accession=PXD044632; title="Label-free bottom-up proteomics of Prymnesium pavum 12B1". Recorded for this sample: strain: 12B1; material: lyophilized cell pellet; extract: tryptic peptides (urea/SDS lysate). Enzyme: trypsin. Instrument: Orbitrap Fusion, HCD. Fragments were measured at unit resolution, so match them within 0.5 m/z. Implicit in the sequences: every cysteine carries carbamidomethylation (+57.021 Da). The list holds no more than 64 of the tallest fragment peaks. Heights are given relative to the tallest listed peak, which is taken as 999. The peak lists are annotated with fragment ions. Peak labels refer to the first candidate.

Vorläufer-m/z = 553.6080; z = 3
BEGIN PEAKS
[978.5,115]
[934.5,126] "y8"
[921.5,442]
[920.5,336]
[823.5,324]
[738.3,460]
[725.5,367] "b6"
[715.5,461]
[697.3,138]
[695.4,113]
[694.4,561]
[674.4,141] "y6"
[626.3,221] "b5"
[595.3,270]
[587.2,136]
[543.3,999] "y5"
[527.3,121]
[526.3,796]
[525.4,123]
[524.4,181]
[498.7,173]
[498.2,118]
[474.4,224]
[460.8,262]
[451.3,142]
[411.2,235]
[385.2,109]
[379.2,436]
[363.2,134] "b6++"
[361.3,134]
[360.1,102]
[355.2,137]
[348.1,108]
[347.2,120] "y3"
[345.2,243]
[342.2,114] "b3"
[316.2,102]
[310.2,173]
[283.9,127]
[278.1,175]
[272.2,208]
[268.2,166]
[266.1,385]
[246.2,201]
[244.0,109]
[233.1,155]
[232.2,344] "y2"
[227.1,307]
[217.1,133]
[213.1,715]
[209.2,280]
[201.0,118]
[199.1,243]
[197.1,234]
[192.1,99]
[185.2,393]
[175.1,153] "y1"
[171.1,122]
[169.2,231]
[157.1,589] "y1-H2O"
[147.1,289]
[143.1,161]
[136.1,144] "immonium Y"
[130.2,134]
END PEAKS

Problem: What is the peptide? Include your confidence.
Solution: MPIHFVPYMPVDGR (confident)